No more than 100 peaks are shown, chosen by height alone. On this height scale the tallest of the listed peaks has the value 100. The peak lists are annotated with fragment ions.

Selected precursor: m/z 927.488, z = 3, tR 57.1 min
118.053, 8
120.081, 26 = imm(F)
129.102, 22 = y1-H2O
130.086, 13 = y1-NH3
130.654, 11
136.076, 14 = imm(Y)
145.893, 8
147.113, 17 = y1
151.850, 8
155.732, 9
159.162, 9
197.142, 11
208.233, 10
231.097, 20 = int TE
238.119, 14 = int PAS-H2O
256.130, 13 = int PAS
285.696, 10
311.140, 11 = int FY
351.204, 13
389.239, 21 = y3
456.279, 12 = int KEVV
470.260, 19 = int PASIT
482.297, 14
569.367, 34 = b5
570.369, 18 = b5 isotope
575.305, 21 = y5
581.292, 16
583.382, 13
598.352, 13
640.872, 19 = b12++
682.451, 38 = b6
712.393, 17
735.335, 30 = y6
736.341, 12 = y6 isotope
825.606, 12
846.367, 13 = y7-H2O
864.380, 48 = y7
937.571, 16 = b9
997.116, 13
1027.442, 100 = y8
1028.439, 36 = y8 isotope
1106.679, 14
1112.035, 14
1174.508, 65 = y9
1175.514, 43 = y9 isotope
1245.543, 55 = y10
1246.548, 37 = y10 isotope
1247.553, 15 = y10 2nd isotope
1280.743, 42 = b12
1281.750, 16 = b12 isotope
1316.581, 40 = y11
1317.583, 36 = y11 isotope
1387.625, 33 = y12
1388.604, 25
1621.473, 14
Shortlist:
1. LKEVVLPASITEIAAAFYEC[Carbamidomethyl]GELEK [confident]
Intensity explained: 79%
Backbone bonds with an ion: 14 of 24
Observed mass: 2779.442 Da
Residues whose order the peaks leave open: L1-V5, P7-S9, I10-E12, G21-E22, L23-E24

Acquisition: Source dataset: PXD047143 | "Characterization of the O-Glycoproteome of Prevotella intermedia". organism=Prevotella intermedia ATCC 25611 = DSM 20706. Sample details: strain: ATCC 25611. Proteolytic enzyme: trypsin. Mass spectrometer used: Orbitrap Fusion Lumos.